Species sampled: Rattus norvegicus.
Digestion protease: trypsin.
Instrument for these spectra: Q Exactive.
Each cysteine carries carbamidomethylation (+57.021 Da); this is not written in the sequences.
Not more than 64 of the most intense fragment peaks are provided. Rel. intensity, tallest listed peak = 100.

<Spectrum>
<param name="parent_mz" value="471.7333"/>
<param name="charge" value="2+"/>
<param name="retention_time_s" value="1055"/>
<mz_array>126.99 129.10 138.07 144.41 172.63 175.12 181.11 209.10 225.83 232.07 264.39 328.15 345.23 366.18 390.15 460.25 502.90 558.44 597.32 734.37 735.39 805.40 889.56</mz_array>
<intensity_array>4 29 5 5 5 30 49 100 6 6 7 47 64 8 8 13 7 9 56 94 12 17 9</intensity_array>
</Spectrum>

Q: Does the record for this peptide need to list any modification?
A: No, nothing to report.

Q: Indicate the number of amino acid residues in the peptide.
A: Number of residues: 8.

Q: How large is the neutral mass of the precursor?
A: The expression (m/z − 1.00728) × 2 evaluates to 941.452 Da.

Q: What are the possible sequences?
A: HAHHDLGR (high)

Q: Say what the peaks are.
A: 175.12 -> y1, 181.11 -> a2, 209.10 -> b2, 328.15 -> b3-H2O, 345.23 -> y3, 366.18 -> int. HDL, 390.15 -> int. HHD, 460.25 -> y4, 597.32 -> y5, 734.37 -> y6, 805.40 -> y7

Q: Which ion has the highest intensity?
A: You are looking at b2 at m/z 209.10, which corresponds to the first 2 residues (HA), charge 1+.

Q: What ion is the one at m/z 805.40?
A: The signal at m/z 805.40 is annotated y7: the last 7 residues (AHHDLGR), charge 1+.